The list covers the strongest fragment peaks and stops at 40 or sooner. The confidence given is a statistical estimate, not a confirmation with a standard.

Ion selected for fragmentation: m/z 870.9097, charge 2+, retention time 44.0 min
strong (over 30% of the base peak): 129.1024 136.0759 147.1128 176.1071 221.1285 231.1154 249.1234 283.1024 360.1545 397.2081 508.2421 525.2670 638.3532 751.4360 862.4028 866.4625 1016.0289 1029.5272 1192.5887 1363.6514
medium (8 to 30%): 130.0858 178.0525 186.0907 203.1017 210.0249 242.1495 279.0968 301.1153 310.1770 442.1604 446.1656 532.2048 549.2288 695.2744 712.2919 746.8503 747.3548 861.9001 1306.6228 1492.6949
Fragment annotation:
129.1024: y1-H2O
130.0858: y1-NH3
136.0759: imm(Y)
147.1128: y1
221.1285: a2
231.1154: b2-H2O
242.1495: int LQ
249.1234: b2
279.0968: int YD
283.1024: int EGN-H2O
301.1153: int EGN
310.1770: y2
360.1545: b3-H2O
397.2081: y3
442.1604: int YYD
508.2421: y4-NH3
525.2670: y4
532.2048: b5-NH3
549.2288: b5
638.3532: y5
712.2919: b6
746.8503: y12++
747.3548: y12++ iso1
751.4360: y6
861.9001: precursor-H2O++
862.4028: precursor-NH3++
866.4625: y7
1029.5272: y8
1192.5887: y9
1306.6228: y10
1363.6514: y11
1492.6949: y12
Candidate: FTEGNYYDILQSYK
Posterior probability: 99%
Modified residues: none | Chemical formula: C81H113N17O26 | Monoisotopic mass: 1739.8043 Da | Share of listed intensity explained: 84% | Backbone bonds with an ion: 12 of 13

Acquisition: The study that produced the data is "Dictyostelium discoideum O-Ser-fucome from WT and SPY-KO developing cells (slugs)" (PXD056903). Species of origin: Dictyostelium discoideum. The sample: strain: AX3; genotype: wild type; treatment: immunoprecipitation with anti-O-Ser-fucose antibody; extract: anti-FOS immunoprecipitate. The enzyme used for digestion was trypsin. Measured on Q Exactive Plus (HCD).